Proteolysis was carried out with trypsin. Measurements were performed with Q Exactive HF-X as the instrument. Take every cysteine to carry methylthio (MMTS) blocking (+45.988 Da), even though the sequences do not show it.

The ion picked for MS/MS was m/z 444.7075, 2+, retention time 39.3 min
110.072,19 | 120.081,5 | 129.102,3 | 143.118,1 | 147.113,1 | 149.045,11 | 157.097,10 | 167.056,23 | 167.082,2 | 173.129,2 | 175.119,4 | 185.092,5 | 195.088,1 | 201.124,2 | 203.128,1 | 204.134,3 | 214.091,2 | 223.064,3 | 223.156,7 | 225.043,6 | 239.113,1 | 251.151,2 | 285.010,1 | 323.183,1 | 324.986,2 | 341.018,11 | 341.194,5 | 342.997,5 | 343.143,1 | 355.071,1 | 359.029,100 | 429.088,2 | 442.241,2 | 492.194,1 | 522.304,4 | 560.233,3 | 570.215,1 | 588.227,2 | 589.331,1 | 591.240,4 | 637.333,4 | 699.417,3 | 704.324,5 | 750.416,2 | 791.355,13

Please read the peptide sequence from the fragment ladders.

Neutral precursor mass: 887.400 Da, from m/z 444.7075 at charge 2+.

y ladder as read from the C-terminus, with water plus a proton (19.018) as the base:
y1 147.113: +128.095 = K
y2 204.134: +57.021 = G
y3 341.194: +137.060 = H
y4 442.241: +101.047 = T
y5 591.240: +148.999 = C(+45.99)
y6 704.324: +113.084 = L/I
y7 791.355: +87.031 = S
Subtract the last y ion from the whole peptide (MH+): 97.05 = P

The peptide assignment is PSLCTHGK, for which the calculated mass is 887.399 Da. The ladders do not distinguish L from I.

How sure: 0.99
Peak labels: 110.07 [immonium H] | 129.10 [y1-H2O] | 147.11 [y1] | 157.10 [a2] | 167.08 [b2-H2O] | 185.09 [b2] | 204.13 [y2] | 323.18 [y3-H2O] | 341.19 [y3] | 343.14 [b6^2] | 442.24 [y4] | 591.24 [y5] | 704.32 [y6] | 791.36 [y7]